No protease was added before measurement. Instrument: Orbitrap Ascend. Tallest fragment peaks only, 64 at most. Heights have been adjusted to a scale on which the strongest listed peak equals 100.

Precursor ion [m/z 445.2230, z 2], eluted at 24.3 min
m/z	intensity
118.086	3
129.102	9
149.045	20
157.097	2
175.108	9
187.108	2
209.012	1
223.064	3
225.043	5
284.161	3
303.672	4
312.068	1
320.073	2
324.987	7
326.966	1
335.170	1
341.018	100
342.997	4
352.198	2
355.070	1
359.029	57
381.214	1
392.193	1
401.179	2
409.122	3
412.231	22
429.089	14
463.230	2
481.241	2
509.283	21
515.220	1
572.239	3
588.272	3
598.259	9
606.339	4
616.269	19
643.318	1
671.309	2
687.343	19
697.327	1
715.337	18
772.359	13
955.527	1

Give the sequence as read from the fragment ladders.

Neutral precursor mass: 888.431 Da, from m/z 445.2230 at charge 2+.

b ladder, read from the N-terminal end, beginning with a proton (1.007):
b ion 401.179: +400.172 = a gap, not read here
b ion 515.220: +114.041 = tentatively N, or G + G
b ion 616.269: +101.049 = T
b ion 715.337: +99.068 = V
b ion 772.359: +57.022 = G
Step from the final b ion to the whole peptide (MH+ - H2O): 99.07 = V

So far the sequence reads {400.172}{114.041}TVGV, with masses in place of the unread parts.

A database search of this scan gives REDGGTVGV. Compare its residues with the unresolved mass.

- RED: calculated 400.171, observed 400.172
- GG: calculated 114.043, observed 114.041
Whole peptide: calculated 888.430 Da, measured 888.431.

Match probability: 99%
What each peak is:
mz,ion
118.086,y1
157.097,y2-H2O
175.108,y2
401.179,b3
515.220,b5
588.272,a6
598.259,b6-H2O
616.269,b6
687.343,a7
697.327,b7-H2O
715.337,b7
772.359,b8